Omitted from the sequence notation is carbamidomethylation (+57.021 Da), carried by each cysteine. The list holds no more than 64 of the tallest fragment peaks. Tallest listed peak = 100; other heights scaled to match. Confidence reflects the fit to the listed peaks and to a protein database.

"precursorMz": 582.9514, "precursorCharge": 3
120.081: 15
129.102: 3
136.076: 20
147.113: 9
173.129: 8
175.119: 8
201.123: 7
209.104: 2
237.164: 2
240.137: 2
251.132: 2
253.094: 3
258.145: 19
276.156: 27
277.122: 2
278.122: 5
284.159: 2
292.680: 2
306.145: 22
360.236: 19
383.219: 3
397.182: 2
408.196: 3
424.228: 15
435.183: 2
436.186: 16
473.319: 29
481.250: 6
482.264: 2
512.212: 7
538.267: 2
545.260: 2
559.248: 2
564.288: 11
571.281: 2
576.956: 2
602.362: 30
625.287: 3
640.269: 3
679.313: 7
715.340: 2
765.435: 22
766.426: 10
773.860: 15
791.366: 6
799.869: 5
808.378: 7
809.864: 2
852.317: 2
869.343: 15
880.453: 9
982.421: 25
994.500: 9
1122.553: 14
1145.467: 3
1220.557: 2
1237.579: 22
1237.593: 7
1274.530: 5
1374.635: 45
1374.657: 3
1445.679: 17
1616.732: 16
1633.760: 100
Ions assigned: {"imm. Y": 136.076, "a2": 173.129, "y1": 175.119, "b2": 201.123, "internal AH": 209.104, "y4 2+": 237.164, "internal HD": 253.094, "b3-H2O": 284.159, "y5-H2O 2+": 292.680, "y3": 360.236, "y6 2+": 383.219, "internal STAH": 397.182, "y4": 473.319, "y14 3+": 545.260, "prec-H2O 3+": 576.956, "y5": 602.362, "b6": 625.287, "y11-NH3 2+": 679.313, "y6": 765.435, "y13 2+": 773.860, "y14-H2O 2+": 808.378, "y7": 880.453, "b9": 982.421, "y8": 994.500, "y9": 1122.553, "y10-NH3": 1220.557, "y10": 1237.579, "b11": 1274.530, "y11": 1374.635, "y12": 1445.679, "y14-NH3": 1616.732, "y14": 1633.760}
ID: ISTAHDQNDYEIGKR, probability 0.99
Mods: none
Chemical formula: C73H115N23O27
Monoisotopic mass: 1745.8333 Da
Bonds covered: 13 of 14

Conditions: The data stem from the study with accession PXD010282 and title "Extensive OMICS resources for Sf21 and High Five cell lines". The study covers Spodoptera frugiperda and Trichoplusia ni. Recorded for this sample: strain: High Five; material: cells; extract: tryptic peptides, high pH reversed-phase prefractionated; method: MaxQuant Andromeda peak list, HCD FTMS. The sample was digested using trypsin. Processing: isotope clusters collapsed and converted to charge 1; other peaks left as measured.